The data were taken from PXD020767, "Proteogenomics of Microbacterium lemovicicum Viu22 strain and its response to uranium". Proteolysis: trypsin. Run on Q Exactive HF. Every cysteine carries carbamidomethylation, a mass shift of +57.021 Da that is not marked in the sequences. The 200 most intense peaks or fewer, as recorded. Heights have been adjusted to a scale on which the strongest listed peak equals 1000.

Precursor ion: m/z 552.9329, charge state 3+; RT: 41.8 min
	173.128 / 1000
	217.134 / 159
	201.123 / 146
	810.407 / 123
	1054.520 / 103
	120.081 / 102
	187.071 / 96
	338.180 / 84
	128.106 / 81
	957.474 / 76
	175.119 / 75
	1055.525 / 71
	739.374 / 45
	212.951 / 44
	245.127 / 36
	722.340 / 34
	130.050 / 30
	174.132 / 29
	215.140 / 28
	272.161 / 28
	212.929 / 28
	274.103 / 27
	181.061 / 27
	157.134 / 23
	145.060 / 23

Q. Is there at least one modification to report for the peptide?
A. Negative.

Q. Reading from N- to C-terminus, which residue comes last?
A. Arginine, written R.

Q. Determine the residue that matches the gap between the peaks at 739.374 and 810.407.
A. Gap of 71.033 observed, consistent with residue mass 71.037 for alanine (A).

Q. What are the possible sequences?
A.
* SLESGEPFASGKEYR	0.99

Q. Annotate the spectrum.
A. Imm-F 120.081; int. SG 145.060; a2 173.128; a2 M+1 174.132; y1 175.119; int. GE 187.071; b2 201.123; int. PF-CO 217.134; int. PF 245.127; int. ESG 274.103; y2 338.180; y6-NH3 722.340; y6 739.374; y7 810.407; y8 957.474; y9 1054.520; y9 M+1 1055.525

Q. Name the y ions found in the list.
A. y1, y2, y6, y7, y8 and y9.

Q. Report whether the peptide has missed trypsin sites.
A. missed=1; after K12.

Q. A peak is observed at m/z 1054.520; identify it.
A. Peak m/z 1054.520 -> y9: the last 9 residues (PFASGKEYR), charge 1+.

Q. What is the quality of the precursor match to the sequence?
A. The calculated m/z equals 552.9336; accordingly, the error equals -1.4 ppm.